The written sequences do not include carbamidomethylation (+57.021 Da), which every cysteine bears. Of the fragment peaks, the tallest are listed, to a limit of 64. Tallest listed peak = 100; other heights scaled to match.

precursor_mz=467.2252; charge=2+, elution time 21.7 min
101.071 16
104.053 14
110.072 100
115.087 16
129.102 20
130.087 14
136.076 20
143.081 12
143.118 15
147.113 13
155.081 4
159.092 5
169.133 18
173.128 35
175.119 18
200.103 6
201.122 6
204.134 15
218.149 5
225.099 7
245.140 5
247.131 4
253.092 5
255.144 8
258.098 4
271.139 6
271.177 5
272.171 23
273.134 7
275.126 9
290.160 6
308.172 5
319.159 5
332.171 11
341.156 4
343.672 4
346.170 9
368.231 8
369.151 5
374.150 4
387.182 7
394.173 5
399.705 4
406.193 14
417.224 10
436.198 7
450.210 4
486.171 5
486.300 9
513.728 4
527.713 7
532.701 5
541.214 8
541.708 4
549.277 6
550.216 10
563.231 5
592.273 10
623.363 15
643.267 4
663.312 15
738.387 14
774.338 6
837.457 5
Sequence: AAQAWSDGK
Conf.: 0.99
Chemical formula: C40H60N12O14
Monoisotopic mass: 932.4352 Da
Error: +0.7 ppm
Backbone bonds with an ion: 7 of 8
Order taken from the database: none
Annotation:
101.071 16 Imm-Q
104.053 14 n/a
110.072 100 n/a
115.087 16 a2
129.102 20 y1-H2O
130.087 14 y1-NH3
136.076 20 n/a
143.081 12 b2
143.118 15 n/a
147.113 13 y1
155.081 4 n/a
159.092 5 Imm-W
169.133 18 n/a
173.128 35 n/a
175.119 18 n/a
200.103 6 n/a
201.122 6 n/a
204.134 15 y2
218.149 5 n/a
225.099 7 n/a
245.140 5 n/a
247.131 4 n/a
253.092 5 n/a
255.144 8 n/a
258.098 4 n/a
271.139 6 b3
271.177 5 n/a
272.171 23 n/a
273.134 7 n/a
275.126 9 n/a
290.160 6 n/a
308.172 5 n/a
319.159 5 y3
332.171 11 n/a
341.156 4 n/a
343.672 4 n/a
346.170 9 n/a
368.231 8 n/a
369.151 5 n/a
374.150 4 n/a
387.182 7 y7-H2O^2
394.173 5 n/a
399.705 4 n/a
406.193 14 y4
417.224 10 n/a
436.198 7 n/a
450.210 4 n/a
486.171 5 n/a
486.300 9 n/a
513.728 4 n/a
527.713 7 n/a
532.701 5 n/a
541.214 8 n/a
541.708 4 n/a
549.277 6 n/a
550.216 10 n/a
563.231 5 n/a
592.273 10 y5
623.363 15 n/a
643.267 4 n/a
663.312 15 y6
738.387 14 n/a
774.338 6 y7-NH3
837.457 5 n/a

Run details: The enzyme used for digestion was trypsin. MS/MS on Q Exactive HF, fragmentation by HCD.